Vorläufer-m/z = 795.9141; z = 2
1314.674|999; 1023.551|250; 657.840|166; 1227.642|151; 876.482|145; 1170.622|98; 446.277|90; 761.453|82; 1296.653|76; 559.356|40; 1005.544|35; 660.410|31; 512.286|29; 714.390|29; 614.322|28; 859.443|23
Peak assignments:
1314.674 y12+
1023.551 y9+
657.840 y12++
1227.642 y11+
876.482 y8+
1170.622 y10+
446.277 y4+
761.453 y7+
1296.653 y12-H2O+
559.356 y5+
1005.544 y9-H2O+
660.410 y6+
714.390 y13++
614.322 y11++
Peptide: YISGFFDTTIGNKK
Match probability: 0.99
Alternatives: none
PTMs: none; Chemical formula: C74H111N17O22; Cleavages seen: 10 of 13; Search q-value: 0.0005

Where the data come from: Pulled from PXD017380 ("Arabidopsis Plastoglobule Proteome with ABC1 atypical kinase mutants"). The sample was taken from Arabidopsis thaliana. Experimental condition: strain: Col-0; time: 2.5 weeks growth; medium: soil, 16 hour photoperiod. Proteins were digested with trypsin. Instrument used: Q Exactive.